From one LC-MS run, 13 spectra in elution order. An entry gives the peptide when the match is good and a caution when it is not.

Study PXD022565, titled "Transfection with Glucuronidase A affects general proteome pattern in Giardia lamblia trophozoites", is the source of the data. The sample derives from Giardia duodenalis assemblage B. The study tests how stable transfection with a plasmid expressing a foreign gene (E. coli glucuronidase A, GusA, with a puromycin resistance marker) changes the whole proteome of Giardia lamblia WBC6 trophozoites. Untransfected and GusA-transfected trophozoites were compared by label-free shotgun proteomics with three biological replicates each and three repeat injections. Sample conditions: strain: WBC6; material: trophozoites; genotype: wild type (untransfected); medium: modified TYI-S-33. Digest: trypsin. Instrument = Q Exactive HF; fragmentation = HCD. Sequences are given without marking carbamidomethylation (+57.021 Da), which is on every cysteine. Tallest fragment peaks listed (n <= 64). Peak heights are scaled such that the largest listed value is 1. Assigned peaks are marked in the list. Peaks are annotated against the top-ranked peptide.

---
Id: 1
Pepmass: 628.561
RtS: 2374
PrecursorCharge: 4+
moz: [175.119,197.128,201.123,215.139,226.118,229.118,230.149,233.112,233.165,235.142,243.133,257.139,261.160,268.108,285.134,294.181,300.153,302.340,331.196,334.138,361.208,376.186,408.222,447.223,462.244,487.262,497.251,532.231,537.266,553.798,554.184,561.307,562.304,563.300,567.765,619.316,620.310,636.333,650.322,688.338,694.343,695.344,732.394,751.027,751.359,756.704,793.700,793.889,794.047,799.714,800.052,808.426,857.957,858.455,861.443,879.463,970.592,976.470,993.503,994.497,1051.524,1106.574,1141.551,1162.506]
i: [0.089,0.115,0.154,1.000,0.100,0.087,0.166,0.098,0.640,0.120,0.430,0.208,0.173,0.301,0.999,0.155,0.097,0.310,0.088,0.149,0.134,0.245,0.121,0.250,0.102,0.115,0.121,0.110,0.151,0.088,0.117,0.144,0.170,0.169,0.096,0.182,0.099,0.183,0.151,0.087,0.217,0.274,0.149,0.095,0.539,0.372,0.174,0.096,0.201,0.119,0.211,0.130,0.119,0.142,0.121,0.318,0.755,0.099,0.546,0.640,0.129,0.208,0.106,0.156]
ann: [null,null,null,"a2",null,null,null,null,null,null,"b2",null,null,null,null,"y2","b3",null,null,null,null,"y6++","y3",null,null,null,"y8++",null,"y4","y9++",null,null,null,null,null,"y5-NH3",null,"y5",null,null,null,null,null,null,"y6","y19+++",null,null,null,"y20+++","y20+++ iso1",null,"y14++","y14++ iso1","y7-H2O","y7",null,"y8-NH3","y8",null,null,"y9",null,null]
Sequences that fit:
#1 LEGDDEHKFAYVINKDVENFK picked at isotope +1 (prob. 0.99)
Calculated monoisotopic mass: 2509.2125 Da; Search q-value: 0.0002; Species: Giardia duodenalis

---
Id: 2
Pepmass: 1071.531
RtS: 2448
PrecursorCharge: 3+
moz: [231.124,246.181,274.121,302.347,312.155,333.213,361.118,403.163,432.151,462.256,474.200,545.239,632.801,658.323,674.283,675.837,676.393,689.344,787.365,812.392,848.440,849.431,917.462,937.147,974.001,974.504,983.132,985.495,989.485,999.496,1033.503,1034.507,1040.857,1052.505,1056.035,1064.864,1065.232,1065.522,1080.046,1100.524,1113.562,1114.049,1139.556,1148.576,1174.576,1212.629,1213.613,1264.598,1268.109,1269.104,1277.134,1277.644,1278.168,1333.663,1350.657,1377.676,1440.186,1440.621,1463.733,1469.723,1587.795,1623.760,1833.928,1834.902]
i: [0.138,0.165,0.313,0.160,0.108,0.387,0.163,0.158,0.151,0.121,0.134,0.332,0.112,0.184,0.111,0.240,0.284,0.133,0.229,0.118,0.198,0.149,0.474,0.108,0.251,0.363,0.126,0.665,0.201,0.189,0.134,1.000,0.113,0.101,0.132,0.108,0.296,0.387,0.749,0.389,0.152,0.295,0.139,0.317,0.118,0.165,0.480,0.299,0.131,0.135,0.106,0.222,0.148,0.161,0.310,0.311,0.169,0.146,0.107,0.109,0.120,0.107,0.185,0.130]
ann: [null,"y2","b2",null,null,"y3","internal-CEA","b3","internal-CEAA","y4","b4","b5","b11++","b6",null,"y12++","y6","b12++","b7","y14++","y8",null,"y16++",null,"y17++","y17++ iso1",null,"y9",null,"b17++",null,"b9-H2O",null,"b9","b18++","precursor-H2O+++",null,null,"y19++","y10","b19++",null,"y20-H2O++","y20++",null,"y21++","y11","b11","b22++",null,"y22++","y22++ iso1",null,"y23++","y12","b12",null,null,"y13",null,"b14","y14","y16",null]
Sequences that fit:
#1 LCEAALEKHPDIPICIHLDHGDTLESVK picked at isotope +2 (prob. 0.99)
Calculated monoisotopic mass: 3209.5849 Da; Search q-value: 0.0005

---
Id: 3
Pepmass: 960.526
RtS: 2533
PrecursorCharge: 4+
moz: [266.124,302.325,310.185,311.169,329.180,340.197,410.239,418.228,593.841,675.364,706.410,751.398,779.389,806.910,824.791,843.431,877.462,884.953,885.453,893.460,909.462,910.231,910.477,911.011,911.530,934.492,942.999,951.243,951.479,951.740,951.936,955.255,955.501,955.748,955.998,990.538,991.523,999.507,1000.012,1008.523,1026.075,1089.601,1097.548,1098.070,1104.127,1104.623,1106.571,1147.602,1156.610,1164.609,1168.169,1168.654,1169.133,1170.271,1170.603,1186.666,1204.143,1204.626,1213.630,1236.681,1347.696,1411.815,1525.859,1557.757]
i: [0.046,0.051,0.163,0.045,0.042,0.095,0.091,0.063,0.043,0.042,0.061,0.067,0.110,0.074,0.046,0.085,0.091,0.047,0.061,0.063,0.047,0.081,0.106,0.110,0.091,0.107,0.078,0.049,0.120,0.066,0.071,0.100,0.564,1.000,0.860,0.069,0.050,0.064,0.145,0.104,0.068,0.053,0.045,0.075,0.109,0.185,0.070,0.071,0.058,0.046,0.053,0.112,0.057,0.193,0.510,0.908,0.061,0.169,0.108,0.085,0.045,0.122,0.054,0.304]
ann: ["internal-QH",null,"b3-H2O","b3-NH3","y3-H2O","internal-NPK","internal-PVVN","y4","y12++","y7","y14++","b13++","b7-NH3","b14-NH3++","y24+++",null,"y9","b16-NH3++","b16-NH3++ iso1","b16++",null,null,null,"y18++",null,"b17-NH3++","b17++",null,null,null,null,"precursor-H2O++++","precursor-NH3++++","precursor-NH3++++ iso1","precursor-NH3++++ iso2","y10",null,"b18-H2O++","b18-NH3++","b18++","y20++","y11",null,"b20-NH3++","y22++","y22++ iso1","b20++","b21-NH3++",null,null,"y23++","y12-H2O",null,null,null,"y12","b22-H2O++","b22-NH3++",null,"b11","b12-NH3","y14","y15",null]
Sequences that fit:
#1 QAKPEEIQQAIQHQGVVMPVVNPKPVITTGSIAEAK picked at isotope +3 (prob. 0.90)
Calculated monoisotopic mass: 3835.0666 Da; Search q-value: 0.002

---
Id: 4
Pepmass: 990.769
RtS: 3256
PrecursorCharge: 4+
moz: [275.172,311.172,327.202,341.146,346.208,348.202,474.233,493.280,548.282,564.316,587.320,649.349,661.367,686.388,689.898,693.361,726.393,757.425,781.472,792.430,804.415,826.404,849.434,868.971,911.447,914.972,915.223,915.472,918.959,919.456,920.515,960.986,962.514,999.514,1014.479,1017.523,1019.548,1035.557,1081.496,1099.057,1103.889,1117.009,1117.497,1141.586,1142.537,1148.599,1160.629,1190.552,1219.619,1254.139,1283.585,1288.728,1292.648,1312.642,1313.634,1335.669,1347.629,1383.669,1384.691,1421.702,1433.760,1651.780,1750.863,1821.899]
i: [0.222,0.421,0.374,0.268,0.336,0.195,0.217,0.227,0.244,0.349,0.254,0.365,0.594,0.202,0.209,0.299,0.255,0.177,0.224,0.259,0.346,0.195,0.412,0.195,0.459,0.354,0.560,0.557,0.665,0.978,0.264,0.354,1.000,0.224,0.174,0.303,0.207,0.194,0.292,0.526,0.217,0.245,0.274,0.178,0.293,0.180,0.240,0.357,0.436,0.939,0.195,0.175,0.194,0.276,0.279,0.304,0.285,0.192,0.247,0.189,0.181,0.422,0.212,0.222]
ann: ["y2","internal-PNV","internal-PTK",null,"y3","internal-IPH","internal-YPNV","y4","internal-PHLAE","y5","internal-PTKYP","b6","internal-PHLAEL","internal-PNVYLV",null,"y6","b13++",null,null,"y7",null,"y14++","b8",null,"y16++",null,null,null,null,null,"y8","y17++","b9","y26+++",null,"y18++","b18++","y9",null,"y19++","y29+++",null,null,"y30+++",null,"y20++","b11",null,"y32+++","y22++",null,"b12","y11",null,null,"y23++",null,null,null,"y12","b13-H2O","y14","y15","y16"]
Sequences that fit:
#1 GMIPHLAELPTKYPNVYLVAVTEEEQDKVEAFAQK picked at isotope +2 (prob. 0.99)
Calculated monoisotopic mass: 3957.0234 Da; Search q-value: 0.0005

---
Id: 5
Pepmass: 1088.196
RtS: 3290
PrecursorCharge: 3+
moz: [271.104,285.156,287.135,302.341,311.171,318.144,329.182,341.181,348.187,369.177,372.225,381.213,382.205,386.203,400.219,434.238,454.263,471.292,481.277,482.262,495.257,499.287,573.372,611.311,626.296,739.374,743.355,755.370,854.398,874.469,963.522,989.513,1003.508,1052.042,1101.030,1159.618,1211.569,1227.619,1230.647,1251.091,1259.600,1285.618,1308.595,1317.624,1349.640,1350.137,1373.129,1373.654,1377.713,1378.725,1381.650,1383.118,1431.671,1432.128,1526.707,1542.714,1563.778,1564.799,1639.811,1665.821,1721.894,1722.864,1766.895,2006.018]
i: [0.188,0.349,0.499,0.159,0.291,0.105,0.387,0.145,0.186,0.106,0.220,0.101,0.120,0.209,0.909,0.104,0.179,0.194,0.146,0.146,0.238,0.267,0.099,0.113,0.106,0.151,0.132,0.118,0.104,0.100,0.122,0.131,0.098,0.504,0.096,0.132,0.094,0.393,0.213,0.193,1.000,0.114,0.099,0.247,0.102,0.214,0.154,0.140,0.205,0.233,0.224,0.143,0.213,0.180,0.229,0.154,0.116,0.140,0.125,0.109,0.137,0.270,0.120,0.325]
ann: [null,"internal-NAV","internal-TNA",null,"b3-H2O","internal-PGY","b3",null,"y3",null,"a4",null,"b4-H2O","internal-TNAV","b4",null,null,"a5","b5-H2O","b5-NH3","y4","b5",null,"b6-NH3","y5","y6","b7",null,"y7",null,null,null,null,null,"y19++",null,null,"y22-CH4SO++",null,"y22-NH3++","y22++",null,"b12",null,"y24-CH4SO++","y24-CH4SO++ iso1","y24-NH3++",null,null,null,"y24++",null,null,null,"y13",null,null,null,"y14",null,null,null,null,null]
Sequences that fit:
#1 LTNAVEDPGYM(+15.99)TLSLISENKVDDLMFNSK picked at isotope +2 (prob. 0.90)
Calculated monoisotopic mass: 3259.5628 Da; Species: Giardia duodenalis

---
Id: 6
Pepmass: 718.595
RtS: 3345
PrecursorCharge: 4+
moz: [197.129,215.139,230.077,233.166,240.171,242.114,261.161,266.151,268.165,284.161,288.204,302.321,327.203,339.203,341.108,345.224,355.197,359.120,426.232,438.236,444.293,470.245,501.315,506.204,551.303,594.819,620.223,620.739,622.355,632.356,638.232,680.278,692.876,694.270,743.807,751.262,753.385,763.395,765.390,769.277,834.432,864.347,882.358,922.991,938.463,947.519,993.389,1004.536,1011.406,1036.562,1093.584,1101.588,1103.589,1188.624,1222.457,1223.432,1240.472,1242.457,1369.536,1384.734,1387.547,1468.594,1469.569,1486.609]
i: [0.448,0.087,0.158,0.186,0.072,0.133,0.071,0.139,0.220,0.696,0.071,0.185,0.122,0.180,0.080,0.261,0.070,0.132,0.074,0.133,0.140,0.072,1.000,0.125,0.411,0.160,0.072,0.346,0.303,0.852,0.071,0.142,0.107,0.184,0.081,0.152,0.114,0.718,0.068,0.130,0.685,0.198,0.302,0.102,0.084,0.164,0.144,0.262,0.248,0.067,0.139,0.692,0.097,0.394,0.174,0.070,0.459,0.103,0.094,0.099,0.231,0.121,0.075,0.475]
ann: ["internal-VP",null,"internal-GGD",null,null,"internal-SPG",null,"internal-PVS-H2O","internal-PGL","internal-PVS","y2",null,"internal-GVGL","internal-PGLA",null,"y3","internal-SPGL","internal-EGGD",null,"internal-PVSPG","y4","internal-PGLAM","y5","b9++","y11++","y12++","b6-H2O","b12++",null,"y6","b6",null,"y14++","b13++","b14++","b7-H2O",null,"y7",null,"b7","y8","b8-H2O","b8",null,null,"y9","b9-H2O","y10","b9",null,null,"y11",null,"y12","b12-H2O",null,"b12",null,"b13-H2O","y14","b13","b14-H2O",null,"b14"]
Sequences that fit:
#1 EGGPHCMLEGGDFVPVSPGLAMMGVGLR picked at isotope +1 (prob. 0.99)
Calculated monoisotopic mass: 2869.3383 Da; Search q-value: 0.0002

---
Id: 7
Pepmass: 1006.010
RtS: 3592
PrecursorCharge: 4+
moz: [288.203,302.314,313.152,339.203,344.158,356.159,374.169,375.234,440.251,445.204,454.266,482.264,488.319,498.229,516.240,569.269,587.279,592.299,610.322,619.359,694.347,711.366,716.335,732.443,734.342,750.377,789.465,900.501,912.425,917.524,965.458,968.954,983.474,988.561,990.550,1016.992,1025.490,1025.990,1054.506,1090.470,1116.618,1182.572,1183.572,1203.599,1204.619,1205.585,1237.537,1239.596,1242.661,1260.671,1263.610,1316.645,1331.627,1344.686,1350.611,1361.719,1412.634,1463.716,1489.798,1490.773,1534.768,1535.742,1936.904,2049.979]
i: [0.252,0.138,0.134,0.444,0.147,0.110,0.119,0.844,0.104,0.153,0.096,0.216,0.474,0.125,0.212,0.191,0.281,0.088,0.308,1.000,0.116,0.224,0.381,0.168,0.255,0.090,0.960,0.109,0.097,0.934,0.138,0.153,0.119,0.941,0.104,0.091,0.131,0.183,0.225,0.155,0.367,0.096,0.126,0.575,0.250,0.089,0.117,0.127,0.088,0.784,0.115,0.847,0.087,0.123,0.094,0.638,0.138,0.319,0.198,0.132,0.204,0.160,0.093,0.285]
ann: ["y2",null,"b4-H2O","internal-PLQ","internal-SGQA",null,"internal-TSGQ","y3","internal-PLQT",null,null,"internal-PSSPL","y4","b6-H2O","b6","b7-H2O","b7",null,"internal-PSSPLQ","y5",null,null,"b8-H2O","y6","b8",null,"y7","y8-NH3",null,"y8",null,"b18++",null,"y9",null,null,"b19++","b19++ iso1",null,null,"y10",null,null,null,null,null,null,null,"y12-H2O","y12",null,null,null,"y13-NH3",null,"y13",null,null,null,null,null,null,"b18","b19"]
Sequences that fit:
#1 AATSGQAFPQCVFSHYALIPSSPLQTGSQAQGIMLSIR picked at isotope +1 (prob. 0.90)
Calculated monoisotopic mass: 4019.0033 Da; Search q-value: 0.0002

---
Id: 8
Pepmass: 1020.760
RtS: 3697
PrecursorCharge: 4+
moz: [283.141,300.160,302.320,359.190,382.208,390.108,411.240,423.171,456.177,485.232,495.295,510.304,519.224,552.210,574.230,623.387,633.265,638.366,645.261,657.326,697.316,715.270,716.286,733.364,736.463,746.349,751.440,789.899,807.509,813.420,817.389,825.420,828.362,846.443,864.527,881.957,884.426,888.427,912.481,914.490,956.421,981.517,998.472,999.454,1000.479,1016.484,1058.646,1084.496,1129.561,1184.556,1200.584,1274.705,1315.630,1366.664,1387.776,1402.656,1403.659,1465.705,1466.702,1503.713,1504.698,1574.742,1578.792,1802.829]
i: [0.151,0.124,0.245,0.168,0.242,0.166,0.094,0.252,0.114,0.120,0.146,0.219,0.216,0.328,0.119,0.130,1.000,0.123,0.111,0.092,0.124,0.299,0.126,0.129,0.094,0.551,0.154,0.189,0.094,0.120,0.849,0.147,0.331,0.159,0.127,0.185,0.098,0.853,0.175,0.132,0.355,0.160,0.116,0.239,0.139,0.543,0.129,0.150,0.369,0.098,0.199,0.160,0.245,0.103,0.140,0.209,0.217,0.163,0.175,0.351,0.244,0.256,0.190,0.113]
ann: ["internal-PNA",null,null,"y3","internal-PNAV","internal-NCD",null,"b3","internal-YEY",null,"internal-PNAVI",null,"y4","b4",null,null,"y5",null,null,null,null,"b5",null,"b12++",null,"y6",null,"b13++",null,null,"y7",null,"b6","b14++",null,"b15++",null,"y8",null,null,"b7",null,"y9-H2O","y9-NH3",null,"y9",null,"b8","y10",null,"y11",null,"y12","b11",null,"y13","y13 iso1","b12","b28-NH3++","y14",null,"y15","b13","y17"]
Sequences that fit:
#1 CVYEYIQKPNAVILAVSAANADLATSDALQAAINCDPK picked at isotope +2 (prob. 0.60)
#2 CVYEYIQKPNAVILAVSAAN(+0.98)ADLATSDALQAAINCDPK picked at isotope +1 (prob. 0.40)
Either deamidation, or the instrument picked a heavier isotope.

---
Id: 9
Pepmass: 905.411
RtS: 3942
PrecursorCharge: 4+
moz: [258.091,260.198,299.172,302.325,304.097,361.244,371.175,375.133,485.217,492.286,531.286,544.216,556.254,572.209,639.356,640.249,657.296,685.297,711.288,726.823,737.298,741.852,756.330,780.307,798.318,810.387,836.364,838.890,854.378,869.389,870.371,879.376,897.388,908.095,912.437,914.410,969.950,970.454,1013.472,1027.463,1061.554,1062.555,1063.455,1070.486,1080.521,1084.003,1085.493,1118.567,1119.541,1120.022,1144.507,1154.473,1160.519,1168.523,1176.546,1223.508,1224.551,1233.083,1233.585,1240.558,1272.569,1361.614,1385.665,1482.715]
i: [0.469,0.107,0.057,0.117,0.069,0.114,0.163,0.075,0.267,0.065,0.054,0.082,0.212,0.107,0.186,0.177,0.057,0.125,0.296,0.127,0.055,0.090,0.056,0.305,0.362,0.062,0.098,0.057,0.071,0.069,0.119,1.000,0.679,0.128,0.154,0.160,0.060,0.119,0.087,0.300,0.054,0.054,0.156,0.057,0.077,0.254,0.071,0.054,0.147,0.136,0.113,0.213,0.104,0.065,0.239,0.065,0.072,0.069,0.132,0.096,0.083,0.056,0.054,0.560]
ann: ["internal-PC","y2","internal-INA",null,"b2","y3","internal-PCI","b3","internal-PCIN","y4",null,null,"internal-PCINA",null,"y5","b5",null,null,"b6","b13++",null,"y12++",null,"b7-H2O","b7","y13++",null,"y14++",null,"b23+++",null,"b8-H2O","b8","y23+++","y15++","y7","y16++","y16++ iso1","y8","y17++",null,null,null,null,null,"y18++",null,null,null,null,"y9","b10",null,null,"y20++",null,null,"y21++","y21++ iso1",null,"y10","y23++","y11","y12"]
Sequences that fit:
#1 (+43.01)-EMAQHASVPCINALDDFGHPLQMVCDFMTIK (prob. 0.90)
Calculated monoisotopic mass: 3617.6234 Da; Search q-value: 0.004; Species: Giardia duodenalis

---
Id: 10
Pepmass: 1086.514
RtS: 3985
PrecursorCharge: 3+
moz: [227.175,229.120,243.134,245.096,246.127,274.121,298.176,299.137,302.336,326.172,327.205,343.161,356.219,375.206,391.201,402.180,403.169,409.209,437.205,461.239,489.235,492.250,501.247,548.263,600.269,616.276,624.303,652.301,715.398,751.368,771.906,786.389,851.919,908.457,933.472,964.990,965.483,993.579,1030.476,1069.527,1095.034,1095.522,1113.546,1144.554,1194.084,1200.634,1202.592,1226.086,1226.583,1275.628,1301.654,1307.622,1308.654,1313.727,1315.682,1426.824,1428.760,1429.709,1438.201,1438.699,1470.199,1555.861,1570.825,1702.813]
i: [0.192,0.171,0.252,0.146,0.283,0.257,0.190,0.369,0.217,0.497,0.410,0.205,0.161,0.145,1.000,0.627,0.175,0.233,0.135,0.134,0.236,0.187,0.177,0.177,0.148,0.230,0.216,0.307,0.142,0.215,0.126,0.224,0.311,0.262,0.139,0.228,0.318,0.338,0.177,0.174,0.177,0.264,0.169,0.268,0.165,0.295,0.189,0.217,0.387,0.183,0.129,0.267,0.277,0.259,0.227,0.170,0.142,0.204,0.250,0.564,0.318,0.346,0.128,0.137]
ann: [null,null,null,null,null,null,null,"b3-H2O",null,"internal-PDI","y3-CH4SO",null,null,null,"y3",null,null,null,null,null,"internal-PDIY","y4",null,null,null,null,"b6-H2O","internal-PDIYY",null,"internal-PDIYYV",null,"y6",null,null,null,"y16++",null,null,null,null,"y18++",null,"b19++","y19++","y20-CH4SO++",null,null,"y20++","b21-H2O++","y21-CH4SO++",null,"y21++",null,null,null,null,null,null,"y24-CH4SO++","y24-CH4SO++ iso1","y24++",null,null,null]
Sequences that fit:
#1 TSQPDIYYVMEGPQLLDKFEDFFTPM(+15.99)K picked at isotope +2 (prob. 0.90)
Calculated monoisotopic mass: 3254.5192 Da; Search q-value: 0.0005; Species: Giardia duodenalis

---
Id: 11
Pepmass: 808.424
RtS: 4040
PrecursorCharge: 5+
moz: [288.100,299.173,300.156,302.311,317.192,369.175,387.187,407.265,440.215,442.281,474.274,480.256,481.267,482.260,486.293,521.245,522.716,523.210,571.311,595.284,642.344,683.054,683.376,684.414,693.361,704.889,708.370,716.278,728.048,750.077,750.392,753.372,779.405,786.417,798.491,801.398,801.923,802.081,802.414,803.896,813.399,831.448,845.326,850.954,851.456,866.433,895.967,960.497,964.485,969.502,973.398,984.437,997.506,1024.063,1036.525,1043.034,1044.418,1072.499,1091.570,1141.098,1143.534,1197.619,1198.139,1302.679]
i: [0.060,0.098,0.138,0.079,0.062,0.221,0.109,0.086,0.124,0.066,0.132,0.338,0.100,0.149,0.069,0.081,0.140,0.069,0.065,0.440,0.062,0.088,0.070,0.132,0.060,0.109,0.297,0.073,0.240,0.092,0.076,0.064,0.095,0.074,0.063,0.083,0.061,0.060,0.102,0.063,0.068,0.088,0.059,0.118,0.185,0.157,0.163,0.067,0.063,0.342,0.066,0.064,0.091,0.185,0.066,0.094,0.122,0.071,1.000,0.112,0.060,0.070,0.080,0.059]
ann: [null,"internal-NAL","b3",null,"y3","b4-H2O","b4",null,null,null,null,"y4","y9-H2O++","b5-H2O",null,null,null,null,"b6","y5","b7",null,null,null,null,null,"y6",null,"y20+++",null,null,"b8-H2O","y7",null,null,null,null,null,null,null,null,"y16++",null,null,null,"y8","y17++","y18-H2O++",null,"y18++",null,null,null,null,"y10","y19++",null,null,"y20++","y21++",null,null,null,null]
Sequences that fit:
#1 DALSLAAEAGNLETTNALVPFFELARPSTGLSALDYAAR picked at isotope +2 (prob. 0.80)
#2 something else (prob. 0.20)

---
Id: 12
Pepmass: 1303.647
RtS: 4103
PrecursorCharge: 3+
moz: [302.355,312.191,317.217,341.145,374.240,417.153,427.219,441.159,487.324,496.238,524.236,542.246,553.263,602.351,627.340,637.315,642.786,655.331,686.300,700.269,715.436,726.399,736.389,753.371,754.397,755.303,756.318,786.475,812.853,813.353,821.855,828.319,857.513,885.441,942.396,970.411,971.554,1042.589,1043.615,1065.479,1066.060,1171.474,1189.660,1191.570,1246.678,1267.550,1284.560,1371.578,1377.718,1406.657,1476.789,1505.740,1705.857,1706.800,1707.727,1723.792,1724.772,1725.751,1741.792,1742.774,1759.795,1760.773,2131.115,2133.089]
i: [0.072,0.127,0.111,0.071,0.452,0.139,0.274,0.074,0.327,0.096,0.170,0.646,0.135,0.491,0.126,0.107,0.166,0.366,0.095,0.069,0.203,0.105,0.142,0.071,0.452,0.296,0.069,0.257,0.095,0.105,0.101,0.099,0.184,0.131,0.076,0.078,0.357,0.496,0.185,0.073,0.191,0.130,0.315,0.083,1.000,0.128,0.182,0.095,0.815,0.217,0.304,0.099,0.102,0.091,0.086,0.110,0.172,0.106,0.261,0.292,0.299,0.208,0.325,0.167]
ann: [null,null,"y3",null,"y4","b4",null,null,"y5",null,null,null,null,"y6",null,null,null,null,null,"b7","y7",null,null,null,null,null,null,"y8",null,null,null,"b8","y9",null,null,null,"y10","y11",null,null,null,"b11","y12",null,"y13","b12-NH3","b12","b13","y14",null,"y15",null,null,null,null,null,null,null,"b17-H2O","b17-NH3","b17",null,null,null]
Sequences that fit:
#1 CAGQGPEQNTQLSSTTVP(+15.99)LTDDLVMGFANAAIDIGGLK picked at isotope +3 (prob. 0.70)
#2 CAGQGPEQNTQLSSTTVPLTDDLVM(+15.99)GFANAAIDIGGLK picked at isotope +3 (prob. 0.15)
Positional isomers that this scan does not fully resolve.

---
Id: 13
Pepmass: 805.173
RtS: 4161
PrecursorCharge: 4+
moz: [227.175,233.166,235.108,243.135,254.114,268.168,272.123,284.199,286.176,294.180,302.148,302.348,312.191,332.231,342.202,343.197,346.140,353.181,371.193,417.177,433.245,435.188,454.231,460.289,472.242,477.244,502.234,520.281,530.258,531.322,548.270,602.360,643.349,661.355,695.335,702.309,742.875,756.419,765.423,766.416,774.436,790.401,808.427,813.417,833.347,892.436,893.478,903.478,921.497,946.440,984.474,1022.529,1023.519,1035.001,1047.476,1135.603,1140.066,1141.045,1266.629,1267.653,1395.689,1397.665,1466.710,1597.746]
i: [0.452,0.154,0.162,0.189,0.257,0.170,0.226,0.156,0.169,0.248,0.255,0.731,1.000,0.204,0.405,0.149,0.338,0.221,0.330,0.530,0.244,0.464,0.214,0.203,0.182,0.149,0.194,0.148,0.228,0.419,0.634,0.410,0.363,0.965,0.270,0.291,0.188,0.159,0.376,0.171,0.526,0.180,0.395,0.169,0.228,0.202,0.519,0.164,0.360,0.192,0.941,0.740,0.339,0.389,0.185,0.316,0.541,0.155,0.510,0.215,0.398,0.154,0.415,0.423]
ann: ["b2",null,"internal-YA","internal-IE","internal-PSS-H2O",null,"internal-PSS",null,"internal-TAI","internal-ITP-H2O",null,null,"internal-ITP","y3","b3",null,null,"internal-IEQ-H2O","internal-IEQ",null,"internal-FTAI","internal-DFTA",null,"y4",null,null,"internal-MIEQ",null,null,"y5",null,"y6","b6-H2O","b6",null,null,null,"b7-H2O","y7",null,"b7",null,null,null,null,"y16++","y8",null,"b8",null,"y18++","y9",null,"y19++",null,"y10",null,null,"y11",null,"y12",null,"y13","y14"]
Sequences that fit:
#1 LIDFTAIFP(+15.99)ITPSSVMAEMIEQYAAQGKK picked at isotope +2 (prob. 0.85)
#2 something else (prob. 0.15)
Calculated monoisotopic mass: 3214.6294 Da